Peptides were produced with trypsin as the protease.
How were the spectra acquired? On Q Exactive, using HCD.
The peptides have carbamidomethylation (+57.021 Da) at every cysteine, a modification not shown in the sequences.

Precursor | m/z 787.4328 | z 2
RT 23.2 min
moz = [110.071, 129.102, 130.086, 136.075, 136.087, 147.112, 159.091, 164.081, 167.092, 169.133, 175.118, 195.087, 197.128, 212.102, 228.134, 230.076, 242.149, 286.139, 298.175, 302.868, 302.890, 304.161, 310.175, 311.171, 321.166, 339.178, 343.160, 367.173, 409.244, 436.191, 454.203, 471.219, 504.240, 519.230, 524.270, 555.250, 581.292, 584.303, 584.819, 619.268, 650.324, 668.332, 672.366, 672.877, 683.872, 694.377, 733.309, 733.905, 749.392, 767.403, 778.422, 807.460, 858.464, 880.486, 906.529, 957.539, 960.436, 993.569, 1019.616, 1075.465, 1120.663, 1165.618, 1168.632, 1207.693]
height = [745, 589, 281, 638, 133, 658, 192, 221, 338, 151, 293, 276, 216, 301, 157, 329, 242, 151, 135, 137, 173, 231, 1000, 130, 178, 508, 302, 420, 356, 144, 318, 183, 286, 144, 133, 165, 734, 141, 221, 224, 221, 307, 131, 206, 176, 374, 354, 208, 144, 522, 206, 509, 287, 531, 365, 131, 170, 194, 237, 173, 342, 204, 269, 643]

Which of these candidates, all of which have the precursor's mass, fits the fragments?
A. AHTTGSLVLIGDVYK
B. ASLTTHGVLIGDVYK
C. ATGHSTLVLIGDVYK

Chosen: C (ATGHSTLVLIGDVYK). Per candidate, the matched b and y ions number 15 for A, 13 for B and 20 for C.

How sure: 99%
Explained peaks:
* 310.175 = y2
* 110.071 = immonium H
* 581.292 = y5
* 147.112 = y1
* 1207.693 = y11
* 136.075 = immonium Y
* 129.102 = y1-H2O
* 880.486 = b9
* 767.403 = b8
* 807.460 = y7
* 339.178 = a4
* 367.173 = b4
* 694.377 = y6
* 906.529 = y8
* 409.244 = y3
* 1120.663 = y10
* 167.092 = GH-CO internal
* 454.203 = b5
* 668.332 = b7
* 212.102 = b3-H2O
* 130.086 = y1-NH3
* 195.087 = GH internal
* 1019.616 = y9
* 650.324 = b7-H2O
* 672.877 = y12²⁺
* 778.422 = parent-H2O²⁺
* 1165.618 = b12
* 993.569 = b10
* 555.250 = b6
* 286.139 = IGD internal
* 436.191 = b5-H2O
* 749.392 = b8-H2O
* 524.270 = y4